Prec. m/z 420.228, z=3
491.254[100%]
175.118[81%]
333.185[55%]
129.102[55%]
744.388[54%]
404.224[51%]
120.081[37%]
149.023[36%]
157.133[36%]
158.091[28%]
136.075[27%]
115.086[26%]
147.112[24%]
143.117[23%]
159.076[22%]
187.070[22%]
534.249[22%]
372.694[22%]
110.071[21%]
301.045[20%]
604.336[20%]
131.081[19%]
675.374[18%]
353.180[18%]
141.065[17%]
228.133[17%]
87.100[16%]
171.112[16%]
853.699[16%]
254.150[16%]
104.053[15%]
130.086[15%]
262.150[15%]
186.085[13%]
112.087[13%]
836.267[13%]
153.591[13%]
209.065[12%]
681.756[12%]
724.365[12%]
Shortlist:
* ADVQGIALSAASR - confident
Calculated monoisotopic mass: 1257.6677 Da
Matched intensity: 40%
Cleavages seen: 8 of 12
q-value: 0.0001
Protein match: DNA polymerase I (polA, A0A0K2GIU7)
Residues: 330-342
Taxon: Nitrospira moscoviensis
Residues the ladder does not order: A1-D2, V3-I6
Fragment assignments: imm(R-NH3) = 112.087, y1-NH3+ = 158.091, a2+ = 159.076, y1+ = 175.118, b2+ = 187.070, y2+ = 262.150, y3+ = 333.185, y4+ = 404.224, y5+ = 491.254, y6+ = 604.336, y7+ = 675.374

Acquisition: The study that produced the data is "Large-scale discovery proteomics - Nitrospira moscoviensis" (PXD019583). Species: Nitrospira moscoviensis. Recorded for this sample: run type: fraction series; strain: M-1; genome: NZ_CP011801.1; material: cells; medium: NOB mineral salts medium with nitrite; setting: membrane bioreactor, steady state; extract: soluble protein fraction, high pH reversed-phase fractionated; fraction: high pH fraction 4. Protease: trypsin. Measured on Q Exactive.